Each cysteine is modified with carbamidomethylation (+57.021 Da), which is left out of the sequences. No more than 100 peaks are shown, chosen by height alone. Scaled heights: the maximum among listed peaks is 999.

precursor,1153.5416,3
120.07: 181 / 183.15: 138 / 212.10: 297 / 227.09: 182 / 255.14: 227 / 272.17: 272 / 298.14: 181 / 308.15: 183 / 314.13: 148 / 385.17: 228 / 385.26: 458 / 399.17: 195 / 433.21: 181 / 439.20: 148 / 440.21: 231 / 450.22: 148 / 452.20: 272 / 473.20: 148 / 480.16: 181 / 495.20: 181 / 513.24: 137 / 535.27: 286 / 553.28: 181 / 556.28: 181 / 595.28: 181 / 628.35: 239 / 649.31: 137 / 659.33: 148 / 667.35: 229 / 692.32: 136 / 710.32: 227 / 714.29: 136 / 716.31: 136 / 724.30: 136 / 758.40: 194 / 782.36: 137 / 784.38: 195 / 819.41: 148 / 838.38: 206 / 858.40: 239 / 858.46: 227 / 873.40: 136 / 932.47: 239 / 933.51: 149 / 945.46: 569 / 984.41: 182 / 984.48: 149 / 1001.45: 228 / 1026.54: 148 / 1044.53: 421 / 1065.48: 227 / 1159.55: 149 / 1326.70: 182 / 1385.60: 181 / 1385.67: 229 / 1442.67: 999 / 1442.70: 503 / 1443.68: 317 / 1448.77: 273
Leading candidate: NPLDINPSVDFLFDCGLVGPEDVSTEQDLPR
How sure: fairly high, 90%
Monoisotopic mass: 3457.6348 Da | Precursor mass error: -9.2 ppm | Intensity explained: 37% | Cleavages seen: 12 of 30 | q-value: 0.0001 | Species: Homo sapiens
Marked peaks:
ion	m/z
y2	272.17
y3	385.26
y5	628.35
y8	945.46
y9	1044.53
y10	1159.55
y12	1385.67
y13	1442.67
b2	212.10
b4	440.21
b5	553.28
b6	667.35
y9-H2O	1026.54
y15-NH3++	819.41
b9-H2O	932.47
PSVDFL internal	659.33

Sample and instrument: The sample was taken from Homo sapiens. Conditions of this sample: strain: 201B7 induced pluripotent stem cell line (passage 32); material: cell lysate tryptic digest. Cleavage enzyme: trypsin. The spectra were recorded on TripleTOF 5600.